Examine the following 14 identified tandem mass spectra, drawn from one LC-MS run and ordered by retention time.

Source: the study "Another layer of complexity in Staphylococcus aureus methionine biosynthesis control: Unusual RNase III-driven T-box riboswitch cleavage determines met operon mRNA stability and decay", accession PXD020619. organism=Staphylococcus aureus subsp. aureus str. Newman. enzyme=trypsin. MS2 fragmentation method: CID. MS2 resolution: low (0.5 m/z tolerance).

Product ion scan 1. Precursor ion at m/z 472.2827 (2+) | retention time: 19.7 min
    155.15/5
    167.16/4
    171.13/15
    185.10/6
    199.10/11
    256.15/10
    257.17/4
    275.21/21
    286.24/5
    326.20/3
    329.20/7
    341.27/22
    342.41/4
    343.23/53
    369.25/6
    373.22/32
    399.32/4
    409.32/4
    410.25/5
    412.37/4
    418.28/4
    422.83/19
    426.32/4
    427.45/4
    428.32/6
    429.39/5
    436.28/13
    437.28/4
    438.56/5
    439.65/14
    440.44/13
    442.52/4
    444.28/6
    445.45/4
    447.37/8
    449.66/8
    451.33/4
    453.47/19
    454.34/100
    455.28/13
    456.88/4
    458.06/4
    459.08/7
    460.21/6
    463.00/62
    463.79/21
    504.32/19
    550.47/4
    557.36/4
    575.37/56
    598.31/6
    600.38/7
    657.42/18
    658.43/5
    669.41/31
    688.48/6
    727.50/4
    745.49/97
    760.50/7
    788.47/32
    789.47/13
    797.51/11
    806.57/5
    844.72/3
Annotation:
171.13: a2
199.10: b2
256.15: b3
275.21: y2
341.27: a4
369.25: b4
373.22: y8^2+ or y3-NH3
412.37: a5
422.83: y9^2+
447.37: y4
463.00: parent-H2O^2+
504.32: y5
557.36: y6-H2O
575.37: y6
669.41: b8
688.48: y7
727.50: y8-H2O
745.49: y8
797.51: b9
Leading candidate: VVGIAGGDKK
Chance of being right: 0.99
Alternatives: none in contention
Modifications: none
Bond coverage: 8 of 9
Protein match: Uncharacterized protein (NWMN_2091, A0A0H3KI57)
Location: 172-181

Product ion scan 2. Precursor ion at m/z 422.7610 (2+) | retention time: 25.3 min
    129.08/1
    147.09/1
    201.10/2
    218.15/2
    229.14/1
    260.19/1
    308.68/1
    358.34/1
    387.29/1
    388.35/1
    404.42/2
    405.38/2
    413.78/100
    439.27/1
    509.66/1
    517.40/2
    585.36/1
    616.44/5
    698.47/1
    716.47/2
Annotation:
388.35: y3
413.78: parent-H2O^2+
616.44: y5
Leading candidate: EVVELKK
Chance of being right: 0.98
Alternatives: none in contention
Modifications: none
Bond coverage: 2 of 6
Protein match: Small ribosomal subunit protein uS2 (rpsB, A6QGF6)
Location: 133-139

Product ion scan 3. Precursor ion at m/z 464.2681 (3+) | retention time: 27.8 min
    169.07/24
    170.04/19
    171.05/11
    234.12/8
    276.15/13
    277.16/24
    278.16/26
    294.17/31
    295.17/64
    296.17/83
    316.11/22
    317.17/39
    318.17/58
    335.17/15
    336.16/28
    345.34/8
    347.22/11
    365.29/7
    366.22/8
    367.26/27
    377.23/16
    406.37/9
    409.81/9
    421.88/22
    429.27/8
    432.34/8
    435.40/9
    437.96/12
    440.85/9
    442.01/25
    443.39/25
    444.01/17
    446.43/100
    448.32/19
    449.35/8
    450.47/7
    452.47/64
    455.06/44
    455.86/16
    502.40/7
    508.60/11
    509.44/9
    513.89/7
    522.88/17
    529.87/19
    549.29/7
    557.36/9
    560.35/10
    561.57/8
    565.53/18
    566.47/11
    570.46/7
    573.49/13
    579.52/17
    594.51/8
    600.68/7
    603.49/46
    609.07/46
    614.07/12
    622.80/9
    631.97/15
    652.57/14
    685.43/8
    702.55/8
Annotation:
234.12: y2
276.15: b3
345.34: b6^2+
347.22: y3
409.81: b7^2+
432.34: b4
513.89: b9-H2O^2+
522.88: b9^2+
549.29: y9-H2O^2+
560.35: b5
570.46: b10-H2O^2+
573.49: y5
579.52: b10^2+
609.07: y10^2+
622.80: b11^2+
652.57: y11^2+
685.43: y6-NH3
702.55: y6
Leading candidate: SSTRKEELLISK
Chance of being right: 0.99
Alternatives: none in contention
Modifications: none
Bond coverage: 10 of 11
Protein match: Transcription termination factor Rho (rho, A0A0H3KHZ8)
Location: 372-383

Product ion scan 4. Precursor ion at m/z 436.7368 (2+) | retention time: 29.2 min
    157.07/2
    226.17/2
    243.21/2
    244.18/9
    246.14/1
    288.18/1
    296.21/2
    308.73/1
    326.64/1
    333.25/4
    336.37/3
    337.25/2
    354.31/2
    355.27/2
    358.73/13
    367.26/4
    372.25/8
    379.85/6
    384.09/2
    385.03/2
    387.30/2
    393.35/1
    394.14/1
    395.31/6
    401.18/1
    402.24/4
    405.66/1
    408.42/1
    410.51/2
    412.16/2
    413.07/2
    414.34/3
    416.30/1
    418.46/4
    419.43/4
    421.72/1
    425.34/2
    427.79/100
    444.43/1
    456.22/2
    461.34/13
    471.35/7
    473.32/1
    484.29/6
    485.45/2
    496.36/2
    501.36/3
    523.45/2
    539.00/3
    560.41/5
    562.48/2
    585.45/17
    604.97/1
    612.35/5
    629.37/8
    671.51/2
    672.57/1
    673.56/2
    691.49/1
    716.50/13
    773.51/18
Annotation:
244.18: y2
358.73: y6^2+
372.25: y3
387.30: y7^2+
402.24: b4
427.79: parent-H2O^2+
471.35: y4
484.29: b5-NH3
485.45: b5-NH3 13C
501.36: b5
585.45: y5
612.35: b6-NH3
629.37: b6
716.50: y6
773.51: y7
Leading candidate: VGMNVQPK
Chance of being right: 0.99
Alternatives: none in contention
Modifications: none
Bond coverage: 6 of 7
Protein match: Aminopeptidase PepS (pepS, A0A0H3K9D2)
Location: 21-28

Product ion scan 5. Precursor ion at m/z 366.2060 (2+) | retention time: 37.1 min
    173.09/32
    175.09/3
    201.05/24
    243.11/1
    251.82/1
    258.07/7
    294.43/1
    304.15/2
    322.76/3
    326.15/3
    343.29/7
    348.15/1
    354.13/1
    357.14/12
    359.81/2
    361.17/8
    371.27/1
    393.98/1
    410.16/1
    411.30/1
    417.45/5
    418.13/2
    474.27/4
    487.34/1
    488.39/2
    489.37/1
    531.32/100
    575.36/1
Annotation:
173.09: a2
175.09: y1
201.05: b2
258.07: b3
322.76: y6^2+
357.14: parent-H2O^2+
361.17: y3
474.27: y4
531.32: y5
Leading candidate: SLGLGER
Chance of being right: 0.99
Alternatives: none in contention
Modifications: none
Bond coverage: 5 of 6
Protein match: Pyruvate carboxylase (pycA, A0A0H3JRU9)
Location: 848-854

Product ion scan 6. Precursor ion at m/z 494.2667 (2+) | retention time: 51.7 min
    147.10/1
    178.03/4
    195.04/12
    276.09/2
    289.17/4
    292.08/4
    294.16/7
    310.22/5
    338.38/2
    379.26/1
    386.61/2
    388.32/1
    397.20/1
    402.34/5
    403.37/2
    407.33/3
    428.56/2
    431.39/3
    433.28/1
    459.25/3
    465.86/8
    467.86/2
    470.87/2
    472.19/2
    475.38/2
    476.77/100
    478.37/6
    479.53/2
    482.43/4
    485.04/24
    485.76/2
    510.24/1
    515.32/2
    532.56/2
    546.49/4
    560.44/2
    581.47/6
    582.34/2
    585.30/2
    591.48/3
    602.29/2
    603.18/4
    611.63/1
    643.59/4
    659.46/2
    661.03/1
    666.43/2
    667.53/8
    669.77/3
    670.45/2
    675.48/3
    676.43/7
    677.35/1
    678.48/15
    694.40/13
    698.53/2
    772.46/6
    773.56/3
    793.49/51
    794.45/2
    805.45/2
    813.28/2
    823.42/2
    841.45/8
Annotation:
195.04: b2
292.08: b3-H2O
294.16: y2
310.22: b3
407.33: y3
465.86: y8^2+
478.37: y4
479.53: y4 13C
485.04: parent-H2O^2+
591.48: y5
676.43: b7-H2O
677.35: b7-H2O 13C
678.48: y6
694.40: b7
793.49: y7
794.45: y7 13C
823.42: b8-H2O
841.45: b8
Leading candidate: GHDSIAIFK
Chance of being right: 0.99
Alternatives: none in contention
Modifications: none
Bond coverage: 8 of 8
Protein match: Uncharacterized protein SAV1921 (SAV1921, Q99SW6)
Location: 261-269

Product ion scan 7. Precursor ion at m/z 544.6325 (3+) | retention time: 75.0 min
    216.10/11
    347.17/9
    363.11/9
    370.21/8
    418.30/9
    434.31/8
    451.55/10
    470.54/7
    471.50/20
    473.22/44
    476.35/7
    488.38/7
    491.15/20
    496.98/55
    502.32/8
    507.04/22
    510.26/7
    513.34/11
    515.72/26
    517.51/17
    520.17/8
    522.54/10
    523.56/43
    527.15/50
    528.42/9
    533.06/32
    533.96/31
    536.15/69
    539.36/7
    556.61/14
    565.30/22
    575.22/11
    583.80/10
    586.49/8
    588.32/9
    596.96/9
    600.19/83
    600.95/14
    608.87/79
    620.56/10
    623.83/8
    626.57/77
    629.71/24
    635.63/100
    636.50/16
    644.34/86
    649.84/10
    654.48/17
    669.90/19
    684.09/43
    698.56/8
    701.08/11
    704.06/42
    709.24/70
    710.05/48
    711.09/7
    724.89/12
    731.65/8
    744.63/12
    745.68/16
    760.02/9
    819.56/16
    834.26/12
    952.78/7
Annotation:
216.10: b3
363.11: b4
434.31: b5
451.55: b10^2+
471.50: y8^2+
473.22: y13^3+
496.98: y14^3+
507.04: y9^2+
513.34: y4-H2O
556.61: y10^2+
600.19: y11^2+
635.63: y12^2+
709.24: y13^2+
731.65: y6
744.63: y14^2+
Leading candidate: SGAM(+15.99)ASVAPIISEVKR
Chance of being right: 0.95
Alternatives: none in contention
Modifications: oxidation on M4
Bond coverage: 8 of 15
Protein match: Phosphoribosylformylglycinamidine synthase subunit PurQ (purQ, P65904)
Location: 58-73

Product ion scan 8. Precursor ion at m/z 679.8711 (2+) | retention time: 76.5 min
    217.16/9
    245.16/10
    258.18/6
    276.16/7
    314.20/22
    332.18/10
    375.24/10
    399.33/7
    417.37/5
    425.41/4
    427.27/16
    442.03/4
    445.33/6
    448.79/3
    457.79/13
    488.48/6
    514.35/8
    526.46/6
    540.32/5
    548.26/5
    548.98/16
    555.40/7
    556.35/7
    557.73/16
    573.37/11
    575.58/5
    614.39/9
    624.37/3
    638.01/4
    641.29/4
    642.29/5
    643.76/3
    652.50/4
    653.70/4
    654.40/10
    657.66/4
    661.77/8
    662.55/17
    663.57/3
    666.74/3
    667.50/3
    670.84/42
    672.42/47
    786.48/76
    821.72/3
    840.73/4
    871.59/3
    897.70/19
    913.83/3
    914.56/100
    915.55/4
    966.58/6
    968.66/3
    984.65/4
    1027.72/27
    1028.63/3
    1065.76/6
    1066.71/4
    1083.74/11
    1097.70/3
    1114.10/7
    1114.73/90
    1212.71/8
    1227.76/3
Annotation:
217.16: a2
245.16: b2
258.18: y2-H2O
276.16: y2
314.20: b3-H2O
332.18: b3
375.24: y3
417.37: a4
427.27: b4-H2O
445.33: b4
457.79: y8^2+
488.48: y4
514.35: y9^2+
548.98: y10-H2O^2+
555.40: b5-H2O
557.73: y10^2+
573.37: b5
614.39: y11^2+
654.40: y6-H2O
670.84: parent-H2O^2+
672.42: y6
786.48: y7
871.59: b8
914.56: y8
915.55: y8 13C
966.58: b9-H2O
984.65: b9
1027.72: y9
1028.63: y9 13C
1065.76: b10-H2O
1083.74: b10
1097.70: y10-NH3
1114.73: y10
1212.71: b11
1227.76: y11
Leading candidate: MLSIQNPSLVEK
Chance of being right: 0.99
Alternatives: none in contention
Modifications: none
Bond coverage: 10 of 11
Protein match: N5-carboxyaminoimidazole ribonucleotide mutase (purE, A0A0H3K7Y1)
Location: 129-140

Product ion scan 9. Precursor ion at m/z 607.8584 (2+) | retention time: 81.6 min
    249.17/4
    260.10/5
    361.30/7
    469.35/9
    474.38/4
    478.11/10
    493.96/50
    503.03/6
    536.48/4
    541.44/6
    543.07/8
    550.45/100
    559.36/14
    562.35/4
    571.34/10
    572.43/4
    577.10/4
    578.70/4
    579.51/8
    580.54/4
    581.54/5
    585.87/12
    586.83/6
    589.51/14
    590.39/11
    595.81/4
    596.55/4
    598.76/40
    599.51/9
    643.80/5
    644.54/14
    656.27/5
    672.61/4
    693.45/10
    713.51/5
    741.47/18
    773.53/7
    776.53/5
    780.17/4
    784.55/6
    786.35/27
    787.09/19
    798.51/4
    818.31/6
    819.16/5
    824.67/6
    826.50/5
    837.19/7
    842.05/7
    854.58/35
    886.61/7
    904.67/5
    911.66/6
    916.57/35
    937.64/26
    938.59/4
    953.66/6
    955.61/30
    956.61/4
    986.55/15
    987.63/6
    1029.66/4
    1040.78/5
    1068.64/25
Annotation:
361.30: y3
474.38: y4
550.45: y10^2+
571.34: b5
572.43: b5 13C
598.76: parent-H2O^2+
644.54: y6
713.51: a7
741.47: b7
773.53: y7
854.58: b8
886.61: y8
937.64: b9-H2O
955.61: b9
956.61: b9 13C
1068.64: b10
Leading candidate: DGRLEGLITIK
Chance of being right: 0.99
Alternatives: none in contention
Modifications: none
Bond coverage: 8 of 10
Protein match: Inosine-5'-monophosphate dehydrogenase (guaB, P65169)
Location: 191-201

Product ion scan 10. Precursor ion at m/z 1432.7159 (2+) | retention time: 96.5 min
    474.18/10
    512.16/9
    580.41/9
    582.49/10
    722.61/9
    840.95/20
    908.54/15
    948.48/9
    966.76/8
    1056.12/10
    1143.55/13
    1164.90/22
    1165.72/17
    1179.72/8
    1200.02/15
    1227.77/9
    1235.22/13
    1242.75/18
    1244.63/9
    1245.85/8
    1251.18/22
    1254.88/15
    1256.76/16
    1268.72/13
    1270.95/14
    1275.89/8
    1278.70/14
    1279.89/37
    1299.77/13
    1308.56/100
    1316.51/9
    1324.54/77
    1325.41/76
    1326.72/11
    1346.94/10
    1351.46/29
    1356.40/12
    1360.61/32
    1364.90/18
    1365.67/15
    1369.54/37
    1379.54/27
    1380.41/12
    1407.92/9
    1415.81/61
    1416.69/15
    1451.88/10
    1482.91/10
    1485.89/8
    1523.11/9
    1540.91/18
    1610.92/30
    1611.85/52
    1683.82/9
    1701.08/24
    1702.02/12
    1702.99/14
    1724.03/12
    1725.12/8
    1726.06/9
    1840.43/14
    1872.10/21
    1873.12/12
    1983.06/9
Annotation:
512.16: b5
580.41: y5-H2O
722.61: b7
966.76: a10
1164.90: y10
1165.72: y10 13C
1254.88: b12
1278.70: y11
1324.54: b24^2+
1485.89: b14
1610.92: y14
1683.82: b16-NH3
1701.08: b16
1702.02: b16 13C
1724.03: y15
1725.12: y15 13C
Leading candidate: HLGGFPISGQFLAC(+57.02)TNPQVIEQHDAK
Chance of being right: 0.90
Alternatives: none in contention
Modifications: carbamidomethylation on C14
Bond coverage: 8 of 25
Protein match: Probable malate:quinone oxidoreductase 2 (mqo2, P65424)
Location: 262-287

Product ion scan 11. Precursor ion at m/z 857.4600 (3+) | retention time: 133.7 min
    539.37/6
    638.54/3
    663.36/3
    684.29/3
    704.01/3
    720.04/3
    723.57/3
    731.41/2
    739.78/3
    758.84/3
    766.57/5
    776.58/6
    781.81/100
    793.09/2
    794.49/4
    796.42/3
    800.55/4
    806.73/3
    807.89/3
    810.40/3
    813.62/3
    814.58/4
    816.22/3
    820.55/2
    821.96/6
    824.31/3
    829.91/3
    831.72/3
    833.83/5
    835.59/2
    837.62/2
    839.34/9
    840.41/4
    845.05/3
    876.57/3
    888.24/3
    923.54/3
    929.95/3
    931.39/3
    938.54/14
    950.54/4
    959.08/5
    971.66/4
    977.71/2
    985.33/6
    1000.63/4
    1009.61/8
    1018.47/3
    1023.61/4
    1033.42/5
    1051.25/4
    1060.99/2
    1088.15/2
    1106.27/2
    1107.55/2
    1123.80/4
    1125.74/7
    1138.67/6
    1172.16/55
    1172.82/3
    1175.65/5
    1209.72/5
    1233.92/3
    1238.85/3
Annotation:
781.81: y20^3+
1172.16: y20^2+
Leading candidate: NLPAEESYFLFYINRPSIIVGK
Chance of being right: 0.90
Alternatives: none in contention
Modifications: none
Bond coverage: 1 of 21
Protein match: Lipoate--protein ligase 1 (SAV1028, A0A0H3JR16)
Location: 25-46

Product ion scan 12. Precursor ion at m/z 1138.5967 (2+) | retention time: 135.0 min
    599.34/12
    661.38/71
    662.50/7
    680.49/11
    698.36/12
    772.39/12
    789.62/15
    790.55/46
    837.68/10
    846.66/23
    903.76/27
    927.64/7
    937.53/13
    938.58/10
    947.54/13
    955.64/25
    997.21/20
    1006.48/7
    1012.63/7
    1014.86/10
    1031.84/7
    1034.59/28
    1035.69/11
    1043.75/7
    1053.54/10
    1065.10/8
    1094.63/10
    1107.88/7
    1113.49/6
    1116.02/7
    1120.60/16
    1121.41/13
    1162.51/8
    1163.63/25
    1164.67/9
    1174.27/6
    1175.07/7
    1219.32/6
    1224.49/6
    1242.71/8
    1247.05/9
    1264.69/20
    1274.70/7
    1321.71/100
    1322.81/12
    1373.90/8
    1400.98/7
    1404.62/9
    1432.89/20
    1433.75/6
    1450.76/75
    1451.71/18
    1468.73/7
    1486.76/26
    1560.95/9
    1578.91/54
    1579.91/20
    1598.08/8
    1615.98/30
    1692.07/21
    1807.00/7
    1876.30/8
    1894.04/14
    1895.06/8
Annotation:
661.38: y5
662.50: y5 13C
680.49: b7-H2O
698.36: b7
772.39: y6-H2O
790.55: y6
837.68: y14-H2O^2+
846.66: y14^2+
927.64: a9
937.53: b9-H2O
947.54: y16^2+
955.64: b9
997.21: y17^2+
1012.63: b10
1034.59: y8
1035.69: y8 13C
1053.54: y18^2+
1163.63: y9
1164.67: y9 13C
1242.71: b12
1264.69: y10
1321.71: y11
1322.81: y11 13C
1373.90: b13
1450.76: y12
1451.71: y12 13C
1468.73: b14-H2O
1486.76: b14
1578.91: y13
1579.91: y13 13C
1615.98: b15
1692.07: y14
1807.00: y15
1894.04: y16
1895.06: y16 13C
Leading candidate: GLLVSDIKEGTEMIEPFIER
Chance of being right: 0.99
Alternatives: none in contention
Modifications: none
Bond coverage: 14 of 19

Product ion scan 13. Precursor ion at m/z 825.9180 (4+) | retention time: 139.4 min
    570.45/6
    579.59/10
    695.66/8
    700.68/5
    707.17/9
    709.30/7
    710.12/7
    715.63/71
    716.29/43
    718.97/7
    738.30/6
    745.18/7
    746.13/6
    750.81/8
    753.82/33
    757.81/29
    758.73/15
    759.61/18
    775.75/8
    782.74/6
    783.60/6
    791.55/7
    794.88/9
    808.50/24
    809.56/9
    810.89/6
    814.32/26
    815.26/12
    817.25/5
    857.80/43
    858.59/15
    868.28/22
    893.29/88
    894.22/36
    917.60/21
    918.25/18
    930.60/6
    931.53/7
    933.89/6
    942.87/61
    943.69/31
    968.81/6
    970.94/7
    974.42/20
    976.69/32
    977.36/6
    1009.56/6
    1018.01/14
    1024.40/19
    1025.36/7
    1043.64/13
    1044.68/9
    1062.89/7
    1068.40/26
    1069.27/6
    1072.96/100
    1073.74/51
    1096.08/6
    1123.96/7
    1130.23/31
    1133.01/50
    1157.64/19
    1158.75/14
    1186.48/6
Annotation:
579.59: b10^2+
715.63: y19^3+
716.29: b6
753.82: y20^3+
794.88: b14^2+
814.32: b7-NH3 or y14^2+
857.80: y15^2+
893.29: y16^2+
930.60: b8
942.87: y17^2+
1024.40: y18^2+
1043.64: b9
1044.68: b9 13C
1072.96: y19^2+
1157.64: b10
1158.75: b10 13C
Leading candidate: FKVPEDDVLNPYVASITDAIYFAKPNMDK
Chance of being right: 0.90
Alternatives: none in contention
Modifications: none
Bond coverage: 8 of 28
Protein match: DNA polymerase I (polA, A0A0H3K8Y7)
Location: 436-464

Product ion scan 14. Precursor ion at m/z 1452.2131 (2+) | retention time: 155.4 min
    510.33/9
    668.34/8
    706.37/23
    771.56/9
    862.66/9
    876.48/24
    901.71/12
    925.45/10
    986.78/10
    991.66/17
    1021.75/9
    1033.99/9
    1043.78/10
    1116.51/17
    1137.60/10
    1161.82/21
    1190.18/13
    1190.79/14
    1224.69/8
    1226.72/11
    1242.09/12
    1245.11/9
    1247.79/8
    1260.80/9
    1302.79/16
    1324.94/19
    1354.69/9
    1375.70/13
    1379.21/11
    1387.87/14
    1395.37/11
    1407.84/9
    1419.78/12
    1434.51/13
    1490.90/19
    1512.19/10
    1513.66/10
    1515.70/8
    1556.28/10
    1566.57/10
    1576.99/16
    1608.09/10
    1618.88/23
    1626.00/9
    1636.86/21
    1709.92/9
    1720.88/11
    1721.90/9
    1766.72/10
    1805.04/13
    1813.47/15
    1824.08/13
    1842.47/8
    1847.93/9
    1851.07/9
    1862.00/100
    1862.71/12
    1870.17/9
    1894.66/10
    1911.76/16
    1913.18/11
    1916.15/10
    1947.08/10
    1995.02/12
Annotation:
706.37: y6
876.48: y8
925.45: b10-H2O
991.66: y9
1161.82: y11
1260.80: y12
1375.70: y13
1490.90: y14
1805.04: y17
1824.08: b19-H2O
1862.00: y18
1913.18: b20
Leading candidate: GVSVEAELGTVGGQEDDVVADGIIYADPK
Chance of being right: 0.90
Alternatives: none in contention
Modifications: none
Bond coverage: 9 of 28
Protein match: Fructose-bisphosphate aldolase (fba, P67477)
Location: 131-159